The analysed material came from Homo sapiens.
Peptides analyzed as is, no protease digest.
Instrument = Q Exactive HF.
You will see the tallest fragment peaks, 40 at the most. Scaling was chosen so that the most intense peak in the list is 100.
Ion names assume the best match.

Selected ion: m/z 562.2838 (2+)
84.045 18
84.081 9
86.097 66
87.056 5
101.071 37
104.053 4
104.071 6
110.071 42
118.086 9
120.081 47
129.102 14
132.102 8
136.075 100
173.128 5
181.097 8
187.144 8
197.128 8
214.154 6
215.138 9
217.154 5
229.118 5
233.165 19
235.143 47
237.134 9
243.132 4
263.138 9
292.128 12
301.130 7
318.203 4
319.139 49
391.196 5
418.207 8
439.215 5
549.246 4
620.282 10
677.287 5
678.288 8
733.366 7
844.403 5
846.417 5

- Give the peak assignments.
  84.05 -> imm Q-17 | 86.10 -> imm L/I | 101.07 -> imm Q | 104.05 -> imm M | 110.07 -> imm H | 136.08 -> imm Y | 235.14 -> a2 | 237.13 -> int. VH | 263.14 -> b2 | 292.13 -> int. YQ | 301.13 -> y2-18 | 319.14 -> y2 | 391.20 -> b3 | 418.21 -> y3 | 549.25 -> y4 | 620.28 -> y5 | 733.37 -> y6 | 844.40 -> y7-17

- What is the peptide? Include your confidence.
  #1 VYQIAMVHY (almost certain)

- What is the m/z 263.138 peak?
  m/z 263.138 is b2: the first 2 residues (VY), charge 1+.